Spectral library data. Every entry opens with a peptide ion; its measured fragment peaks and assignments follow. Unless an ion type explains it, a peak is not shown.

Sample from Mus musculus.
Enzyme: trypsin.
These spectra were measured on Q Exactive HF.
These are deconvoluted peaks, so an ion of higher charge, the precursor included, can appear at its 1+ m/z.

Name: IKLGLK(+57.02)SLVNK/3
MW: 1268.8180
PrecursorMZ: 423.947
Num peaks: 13
129.103 100 y1-H2O
130.087 14 y1-NH3
147.113 16 y1
169.134 2 b3-H2O++
242.187 2 b2
244.130 3 y2-NH3
261.156 16 y2
360.225 2 y3
373.232 2 y6++
560.340 2 y5
915.564 5 y8
1028.648 18 y9
1156.745 6 y10
Conf.: probable

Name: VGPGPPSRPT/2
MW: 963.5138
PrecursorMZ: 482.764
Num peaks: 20
102.056 6 y1-H2O
127.087 24 int(GP-CO)
129.103 80 a2
155.082 45 int(GP)
157.097 4 b2
212.103 12 int(GPG)
217.119 10 y2
226.155 4 a3
236.140 3 b3-H2O
252.134 3 int(PGP)
283.177 10 a4
309.156 2 int(GPGP)
311.172 9 b4
460.251 3 y4
557.305 42 y5
654.357 100 y6
711.379 45 y7
808.432 32 y8
847.442 9 y9-H2O
865.454 11 y9
Conf.: confident

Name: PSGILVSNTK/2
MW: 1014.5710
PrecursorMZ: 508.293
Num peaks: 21
129.103 100 y1-H2O
130.087 53 y1-NH3
147.113 31 y1
157.098 47 a2
185.093 35 b2
224.104 9 b3-H2O
242.114 26 b3
248.161 9 y2
258.146 9 int(SGI)
327.204 33 a4
355.199 18 b4
362.205 6 y3
371.230 10 int(SGIL)
440.289 6 a5
449.237 37 y4
468.283 8 b5
548.306 28 y5
661.390 50 y6
774.476 6 y7
831.496 35 y8
918.528 52 y9
Conf.: confident